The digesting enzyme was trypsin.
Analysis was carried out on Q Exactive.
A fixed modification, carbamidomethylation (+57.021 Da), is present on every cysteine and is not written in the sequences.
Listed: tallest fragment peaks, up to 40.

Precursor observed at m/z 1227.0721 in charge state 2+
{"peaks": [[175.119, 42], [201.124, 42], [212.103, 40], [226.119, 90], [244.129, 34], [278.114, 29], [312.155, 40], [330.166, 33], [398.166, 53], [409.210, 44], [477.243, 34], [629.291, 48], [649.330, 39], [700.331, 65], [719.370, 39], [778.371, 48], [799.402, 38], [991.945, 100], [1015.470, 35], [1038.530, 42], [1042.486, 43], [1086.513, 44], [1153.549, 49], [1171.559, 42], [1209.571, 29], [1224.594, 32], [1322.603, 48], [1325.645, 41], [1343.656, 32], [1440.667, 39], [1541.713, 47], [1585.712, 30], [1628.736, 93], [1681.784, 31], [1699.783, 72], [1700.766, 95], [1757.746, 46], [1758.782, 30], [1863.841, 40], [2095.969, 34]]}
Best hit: DITFNYASTDTAD[Methyl]FVETATSNR
ID confidence: 0.25
Alternatives: DITFNYASTDTADFVE[Methyl]TATSNR [0.05]; anything else [0.70]
The fragments leave the site open.
Observed mass: 2452.130 Da
Interpreted peaks, assuming the first:
ion	m/z
y1	175.119
y6	649.330
y7	778.371
y10	1153.549
y11	1224.594
y12	1325.645
y13	1440.667
y14	1541.713
y15	1628.736
y16	1699.783
b3	330.166
b4	477.243
y16-H2O	1681.784
b3-H2O	312.155
a2	201.124